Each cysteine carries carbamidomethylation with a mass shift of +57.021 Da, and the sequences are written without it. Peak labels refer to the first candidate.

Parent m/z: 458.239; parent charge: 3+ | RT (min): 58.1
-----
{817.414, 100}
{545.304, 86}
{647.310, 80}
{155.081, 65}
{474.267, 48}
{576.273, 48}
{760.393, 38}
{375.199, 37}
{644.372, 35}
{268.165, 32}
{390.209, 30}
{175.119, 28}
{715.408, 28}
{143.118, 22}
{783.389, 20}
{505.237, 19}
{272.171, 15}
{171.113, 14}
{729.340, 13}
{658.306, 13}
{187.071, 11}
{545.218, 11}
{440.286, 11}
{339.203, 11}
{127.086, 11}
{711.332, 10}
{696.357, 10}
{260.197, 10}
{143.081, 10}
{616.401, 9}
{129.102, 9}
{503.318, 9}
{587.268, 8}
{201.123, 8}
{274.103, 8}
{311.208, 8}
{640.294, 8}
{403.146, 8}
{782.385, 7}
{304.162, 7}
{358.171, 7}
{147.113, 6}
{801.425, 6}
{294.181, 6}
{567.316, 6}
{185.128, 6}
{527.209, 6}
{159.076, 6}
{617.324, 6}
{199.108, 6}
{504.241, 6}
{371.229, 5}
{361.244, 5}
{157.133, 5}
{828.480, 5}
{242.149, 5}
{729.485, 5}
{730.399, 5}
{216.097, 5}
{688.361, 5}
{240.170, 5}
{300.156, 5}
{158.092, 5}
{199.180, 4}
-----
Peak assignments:
m/z 175.119: y1
m/z 304.162: y2
m/z 375.199: y3
m/z 474.267: y4
m/z 545.304: y5
m/z 644.372: y6
m/z 715.408: y7
m/z 143.081: b2
m/z 545.218: b6
m/z 658.306: b7
m/z 729.340: b8
m/z 158.092: y1-NH3
m/z 358.171: y3-NH3
m/z 527.209: b6-H2O
m/z 640.294: b7-H2O
m/z 711.332: b8-H2O
m/z 216.097: internal-ASG
m/z 242.149: internal-AVA
m/z 274.103: internal-SGE
m/z 300.156: internal-VAE
m/z 403.146: internal-SGEE
Candidates, best first:
#1 AASGEELAVAVAER (99%)
Elemental formula: C57H97N17O22 | Explained intensity: 35% | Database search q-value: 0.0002 | Protein match: Retinaldehyde-binding protein 1 (RLBP1, P12271) | Protein's organism: Homo sapiens | Precursor neutral mass: 1371.695 Da | Specificity: one end was not made by the enzyme

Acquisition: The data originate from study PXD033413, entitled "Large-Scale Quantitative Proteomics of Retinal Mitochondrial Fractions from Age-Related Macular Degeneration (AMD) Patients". Origin (species): Homo sapiens. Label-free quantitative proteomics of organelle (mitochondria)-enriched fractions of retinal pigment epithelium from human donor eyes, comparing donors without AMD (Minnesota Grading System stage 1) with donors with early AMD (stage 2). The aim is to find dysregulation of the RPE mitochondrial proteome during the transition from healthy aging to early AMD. Conditions of this sample: material: retinal pigment epithelium, organelle-enriched fraction; clinical group: early AMD (Minnesota Grading System stage 2). Proteins were cut into peptides with trypsin. Spectra from Orbitrap Fusion Lumos.